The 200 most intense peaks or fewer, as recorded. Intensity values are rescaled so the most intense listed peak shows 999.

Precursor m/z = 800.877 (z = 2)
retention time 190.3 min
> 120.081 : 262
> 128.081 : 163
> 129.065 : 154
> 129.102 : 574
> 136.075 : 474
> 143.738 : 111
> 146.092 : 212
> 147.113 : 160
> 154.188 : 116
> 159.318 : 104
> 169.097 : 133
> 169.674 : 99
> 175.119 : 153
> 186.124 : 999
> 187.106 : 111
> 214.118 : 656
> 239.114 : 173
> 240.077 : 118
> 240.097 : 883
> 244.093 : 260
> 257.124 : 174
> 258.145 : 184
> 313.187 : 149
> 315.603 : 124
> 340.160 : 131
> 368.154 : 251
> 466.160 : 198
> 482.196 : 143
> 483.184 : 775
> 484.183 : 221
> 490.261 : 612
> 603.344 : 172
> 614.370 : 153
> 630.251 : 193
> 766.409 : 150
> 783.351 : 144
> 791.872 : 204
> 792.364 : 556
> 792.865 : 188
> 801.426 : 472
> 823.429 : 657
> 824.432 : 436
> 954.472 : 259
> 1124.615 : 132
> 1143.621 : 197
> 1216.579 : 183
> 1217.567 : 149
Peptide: QQQDFMGYLSQQK
Reliability: very high, 99%
Modified residues: none; Chemical formula: C69H105N19O23S; Bonds covered: 7 of 12; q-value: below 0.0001; Source protein: Uncharacterized protein (TRIADDRAFT_37427, B3RT97); Location: 201-213; Order taken from the database: Q3-F5, S10-Q12
Peak assignments: 120.081 immonium F | 129.102 y1-H2O | 136.075 immonium Y | 147.113 y1 | 239.114 b2-H2O | 240.097 b2-NH3 | 244.093 int(QD) | 257.124 b2 | 258.145 y2-NH3 | 368.154 b3-NH3 | 482.196 b4-H2O | 483.184 b4-NH3 | 484.183 b4-NH3 M+1 | 490.261 y4 | 603.344 y5 | 630.251 b5-NH3 | 766.409 y6 | 791.872 prec-H2O 2+ | 792.364 prec-NH3 2+ | 792.865 prec-NH3 2+ M+1 | 823.429 y7 | 824.432 y7 M+1 | 954.472 y8

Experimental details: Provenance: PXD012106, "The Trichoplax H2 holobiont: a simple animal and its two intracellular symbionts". Biological source: Trichoplax sp. H2. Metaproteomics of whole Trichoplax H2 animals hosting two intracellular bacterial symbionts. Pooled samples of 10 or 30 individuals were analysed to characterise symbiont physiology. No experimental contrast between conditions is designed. Recorded for this sample: material: whole animals. The peptides come from proteins digested with trypsin. Mass spectrometer: Q Exactive. Fragmentation method: HCD.